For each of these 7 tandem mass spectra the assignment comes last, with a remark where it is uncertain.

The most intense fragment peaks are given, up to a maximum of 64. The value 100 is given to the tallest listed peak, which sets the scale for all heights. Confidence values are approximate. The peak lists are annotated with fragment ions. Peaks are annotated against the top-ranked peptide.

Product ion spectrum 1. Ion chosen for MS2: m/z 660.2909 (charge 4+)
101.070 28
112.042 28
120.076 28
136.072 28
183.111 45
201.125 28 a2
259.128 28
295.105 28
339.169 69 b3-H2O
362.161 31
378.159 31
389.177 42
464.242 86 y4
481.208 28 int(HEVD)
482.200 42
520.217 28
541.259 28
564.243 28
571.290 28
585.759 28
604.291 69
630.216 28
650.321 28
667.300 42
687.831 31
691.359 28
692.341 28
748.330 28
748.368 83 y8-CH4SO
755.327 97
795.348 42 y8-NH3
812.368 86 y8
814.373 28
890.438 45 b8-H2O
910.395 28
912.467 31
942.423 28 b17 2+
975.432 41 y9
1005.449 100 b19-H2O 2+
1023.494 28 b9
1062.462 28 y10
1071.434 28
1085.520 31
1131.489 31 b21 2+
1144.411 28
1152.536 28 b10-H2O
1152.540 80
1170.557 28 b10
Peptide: EVQVSHEVDFM[Oxidation]TASSYGSGM[Oxidation]STTR
Chance of being right: 0.90

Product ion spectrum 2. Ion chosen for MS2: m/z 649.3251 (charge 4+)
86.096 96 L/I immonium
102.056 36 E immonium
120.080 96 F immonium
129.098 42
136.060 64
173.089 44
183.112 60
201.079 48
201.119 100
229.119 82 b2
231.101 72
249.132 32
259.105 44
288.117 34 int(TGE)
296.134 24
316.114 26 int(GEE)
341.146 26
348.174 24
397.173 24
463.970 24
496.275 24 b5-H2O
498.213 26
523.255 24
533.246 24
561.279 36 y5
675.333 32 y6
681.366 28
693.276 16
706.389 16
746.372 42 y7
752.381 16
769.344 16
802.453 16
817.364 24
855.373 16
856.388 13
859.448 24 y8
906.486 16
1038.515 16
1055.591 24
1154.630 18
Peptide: LDIATGETVEFAEVLM[Oxidation]IANGEEVK
Chance of being right: 0.60

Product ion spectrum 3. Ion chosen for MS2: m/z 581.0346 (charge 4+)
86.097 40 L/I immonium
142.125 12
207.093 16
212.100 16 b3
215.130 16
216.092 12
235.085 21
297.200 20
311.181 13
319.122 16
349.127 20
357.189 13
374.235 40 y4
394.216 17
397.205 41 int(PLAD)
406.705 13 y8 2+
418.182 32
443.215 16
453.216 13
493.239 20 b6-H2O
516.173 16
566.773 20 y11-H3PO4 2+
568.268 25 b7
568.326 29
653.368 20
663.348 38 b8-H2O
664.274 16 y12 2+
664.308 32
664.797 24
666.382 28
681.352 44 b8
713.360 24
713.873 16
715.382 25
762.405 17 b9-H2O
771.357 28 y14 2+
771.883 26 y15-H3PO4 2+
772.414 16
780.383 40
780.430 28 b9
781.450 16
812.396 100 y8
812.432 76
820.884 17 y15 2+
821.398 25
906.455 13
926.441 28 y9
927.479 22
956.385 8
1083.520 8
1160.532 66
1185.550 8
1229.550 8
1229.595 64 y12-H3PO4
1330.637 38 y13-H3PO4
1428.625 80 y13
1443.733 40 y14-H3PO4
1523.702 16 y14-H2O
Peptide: GGPLADGIVITPS[Phospho]HNPPEDGGIK
Chance of being right: 0.85

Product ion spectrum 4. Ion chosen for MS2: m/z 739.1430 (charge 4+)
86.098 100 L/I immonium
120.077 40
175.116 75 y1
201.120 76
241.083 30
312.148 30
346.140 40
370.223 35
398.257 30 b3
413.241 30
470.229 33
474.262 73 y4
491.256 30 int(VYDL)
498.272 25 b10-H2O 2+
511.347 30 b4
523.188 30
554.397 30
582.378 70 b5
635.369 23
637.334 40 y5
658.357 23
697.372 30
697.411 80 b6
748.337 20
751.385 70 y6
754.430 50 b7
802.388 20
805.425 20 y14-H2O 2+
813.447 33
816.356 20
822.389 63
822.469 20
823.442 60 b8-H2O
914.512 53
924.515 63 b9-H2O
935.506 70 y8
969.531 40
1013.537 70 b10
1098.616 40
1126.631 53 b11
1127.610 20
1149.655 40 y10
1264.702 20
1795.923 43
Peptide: RLQLADGSTALVTTVYDLTLANYGLER
Chance of being right: 0.90

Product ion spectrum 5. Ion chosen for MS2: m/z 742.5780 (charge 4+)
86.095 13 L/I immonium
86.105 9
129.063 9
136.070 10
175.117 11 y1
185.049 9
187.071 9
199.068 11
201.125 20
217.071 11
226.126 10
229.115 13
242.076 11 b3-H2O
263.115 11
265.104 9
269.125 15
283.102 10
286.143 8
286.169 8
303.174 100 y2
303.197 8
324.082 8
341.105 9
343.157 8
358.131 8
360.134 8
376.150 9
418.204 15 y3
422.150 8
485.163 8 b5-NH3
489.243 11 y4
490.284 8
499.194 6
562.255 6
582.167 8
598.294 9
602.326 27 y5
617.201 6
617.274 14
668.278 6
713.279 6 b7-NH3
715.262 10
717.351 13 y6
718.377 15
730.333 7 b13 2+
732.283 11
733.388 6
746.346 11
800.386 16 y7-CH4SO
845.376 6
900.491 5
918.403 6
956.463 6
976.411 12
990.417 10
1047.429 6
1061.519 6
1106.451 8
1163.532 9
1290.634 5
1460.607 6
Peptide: DSGQNDLIDEDTRDMLEGVM[Oxidation]DIADQR
Chance of being right: 0.45
Close rivals: DSGQNDLIDEDTRDM[Oxidation]LEGVMDIADQR 0.45

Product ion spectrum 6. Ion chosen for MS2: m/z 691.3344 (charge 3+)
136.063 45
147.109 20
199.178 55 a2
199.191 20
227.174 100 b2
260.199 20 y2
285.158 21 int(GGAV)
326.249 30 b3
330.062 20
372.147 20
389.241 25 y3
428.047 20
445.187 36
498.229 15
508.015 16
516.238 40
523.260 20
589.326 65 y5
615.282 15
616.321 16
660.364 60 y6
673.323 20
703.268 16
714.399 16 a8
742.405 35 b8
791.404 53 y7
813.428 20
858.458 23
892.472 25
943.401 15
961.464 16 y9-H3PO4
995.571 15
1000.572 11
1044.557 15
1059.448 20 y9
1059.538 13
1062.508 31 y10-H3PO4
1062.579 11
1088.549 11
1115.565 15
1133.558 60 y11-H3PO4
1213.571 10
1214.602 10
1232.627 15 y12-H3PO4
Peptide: IIVAC[Carbamidomethyl]GGAVATS[Phospho]TMAAEEIK
Chance of being right: 0.85
Close rivals: IIVAC[Carbamidomethyl]GGAVATST[Phospho]MAAEEIK 0.05

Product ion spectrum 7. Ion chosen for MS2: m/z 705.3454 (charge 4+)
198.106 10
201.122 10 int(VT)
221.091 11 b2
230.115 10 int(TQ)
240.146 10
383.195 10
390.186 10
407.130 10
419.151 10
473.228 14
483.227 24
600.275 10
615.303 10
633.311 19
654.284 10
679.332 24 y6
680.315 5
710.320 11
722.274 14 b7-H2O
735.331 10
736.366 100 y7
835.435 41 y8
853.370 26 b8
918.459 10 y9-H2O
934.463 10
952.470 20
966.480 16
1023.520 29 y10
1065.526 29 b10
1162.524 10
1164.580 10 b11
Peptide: GYLM[Oxidation]SGDLVIVTQGDVMSTVGSTNTTR
Chance of being right: 0.90

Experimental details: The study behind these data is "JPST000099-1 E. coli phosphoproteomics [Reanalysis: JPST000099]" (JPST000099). The analysed material came from Escherichia coli. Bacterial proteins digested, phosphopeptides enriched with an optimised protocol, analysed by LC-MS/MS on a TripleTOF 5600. Peptides were generated by digestion with trypsin. Instrument | TripleTOF 5600.